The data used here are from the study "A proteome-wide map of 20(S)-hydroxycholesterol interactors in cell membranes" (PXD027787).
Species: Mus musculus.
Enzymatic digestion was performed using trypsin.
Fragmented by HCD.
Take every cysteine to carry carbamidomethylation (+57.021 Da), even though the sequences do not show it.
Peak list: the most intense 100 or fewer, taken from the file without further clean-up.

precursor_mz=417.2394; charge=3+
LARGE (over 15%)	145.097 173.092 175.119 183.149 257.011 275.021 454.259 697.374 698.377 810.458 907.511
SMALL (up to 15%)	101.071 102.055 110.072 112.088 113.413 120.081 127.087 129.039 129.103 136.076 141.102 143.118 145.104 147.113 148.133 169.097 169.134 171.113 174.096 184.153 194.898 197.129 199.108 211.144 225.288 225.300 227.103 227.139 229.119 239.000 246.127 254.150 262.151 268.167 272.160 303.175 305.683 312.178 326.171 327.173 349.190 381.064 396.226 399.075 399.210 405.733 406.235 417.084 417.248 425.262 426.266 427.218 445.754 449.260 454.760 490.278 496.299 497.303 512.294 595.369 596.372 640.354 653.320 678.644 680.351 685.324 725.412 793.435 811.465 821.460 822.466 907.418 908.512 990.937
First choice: TAVAPLGQLHSR
Probability correct: 99%
Alternatives: none in contention
Modifications: none | Error: +2.0 ppm | Explained intensity: 58% | Species: Mus musculus
Interpreted peaks: y1 175.119; y2 262.151; y3 399.210; y4 512.294; y5 640.354; y6 697.374; y6^2 349.190; y7 810.458; y7^2 405.733; y8 907.511; y8^2 454.259; b2 173.092; b3 272.160; y6-17 680.351; y7-17 793.435; b3-18 254.150; a2 145.097; AP-28 internal 141.102; AV-28 internal 143.118; AP internal 169.097; AV internal 171.113; PL-28 internal 183.149; PL internal 211.144; VAP internal 268.167; PLGQ internal 396.226; immonium Q 101.071; immonium H 110.072; immonium R-17 112.088; b2 isotope 174.096; PL-28 internal isotope 184.153; y7^2 isotope 406.235; y8^2 isotope 454.760; y6 isotope 698.377; y7 isotope 811.465; y8 isotope 908.512